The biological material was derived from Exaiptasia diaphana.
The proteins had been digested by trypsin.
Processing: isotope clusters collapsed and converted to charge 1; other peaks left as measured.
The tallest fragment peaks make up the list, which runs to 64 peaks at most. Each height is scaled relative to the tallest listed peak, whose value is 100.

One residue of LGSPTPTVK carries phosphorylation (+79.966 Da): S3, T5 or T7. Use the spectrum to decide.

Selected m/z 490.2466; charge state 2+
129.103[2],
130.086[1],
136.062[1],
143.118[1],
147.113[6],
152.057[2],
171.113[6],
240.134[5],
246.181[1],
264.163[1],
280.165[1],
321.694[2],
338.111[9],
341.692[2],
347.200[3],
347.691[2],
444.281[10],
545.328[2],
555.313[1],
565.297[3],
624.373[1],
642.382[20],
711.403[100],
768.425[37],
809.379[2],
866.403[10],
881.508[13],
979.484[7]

site: S3 | peptide: LGS(ph)PTPTVK. b3 at 338.111, y5 at 545.328 and y6 at 642.382 can be matched with the modification on S3, but not with it on T5. Ion evidence (b3 at 338.111, y4 at 444.281 and y6 at 642.382) fits S3, not T7.

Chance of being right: 99%
Marked peaks: 147.113: y1, 246.181: y2, 444.281: y4, 545.328: y5, 642.382: y6, 321.694: y6^2, 809.379: y7, 866.403: y8, 171.113: b2, 338.111: b3, 129.103: y1-18, 130.086: y1-17, 264.163: y5-18^2, 624.373: y6-18, 711.403: y7-98, 768.425: y8-98, 240.134: b3-98, 143.118: a2, 979.484: parent